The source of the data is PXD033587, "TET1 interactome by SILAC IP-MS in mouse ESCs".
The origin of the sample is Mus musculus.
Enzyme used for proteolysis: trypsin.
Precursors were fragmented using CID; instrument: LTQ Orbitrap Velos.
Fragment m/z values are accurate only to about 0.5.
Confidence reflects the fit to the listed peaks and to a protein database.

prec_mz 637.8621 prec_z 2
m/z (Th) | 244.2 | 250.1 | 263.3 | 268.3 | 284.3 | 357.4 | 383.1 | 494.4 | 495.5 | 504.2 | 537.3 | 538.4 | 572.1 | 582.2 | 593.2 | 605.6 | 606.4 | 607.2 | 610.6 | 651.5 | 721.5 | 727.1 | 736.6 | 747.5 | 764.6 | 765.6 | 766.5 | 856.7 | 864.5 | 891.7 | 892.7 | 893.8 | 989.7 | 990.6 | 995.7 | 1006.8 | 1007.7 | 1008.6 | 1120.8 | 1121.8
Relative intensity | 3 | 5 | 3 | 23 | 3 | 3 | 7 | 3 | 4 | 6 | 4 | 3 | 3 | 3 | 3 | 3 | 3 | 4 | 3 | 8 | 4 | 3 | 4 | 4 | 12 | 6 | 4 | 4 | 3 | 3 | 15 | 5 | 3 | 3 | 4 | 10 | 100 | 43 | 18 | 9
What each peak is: b2-NH3 = 263.3, y2 = 268.3, y4-NH3 = 494.4, b4 = 537.3, y5-H2O = 606.4, b5 = 651.5, y6-NH3 = 721.5, a6 = 736.6, b6-NH3 = 747.5, b6 = 764.6, b6 13C = 765.6, b7 = 892.7, b7 13C = 893.8, b8-H2O = 989.7, b8-NH3 = 990.6, y8 = 995.7, b8 = 1007.7, b8 13C = 1008.6, b9 = 1120.8, b9 13C = 1121.8
Call: IR(+10.01)EQNLQDIK(+8.01), probability 99%
Error: -1.0 ppm; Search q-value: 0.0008; Source protein: Alpha-adducin (Add1, Q9QYC0); Protein's organism: Mus musculus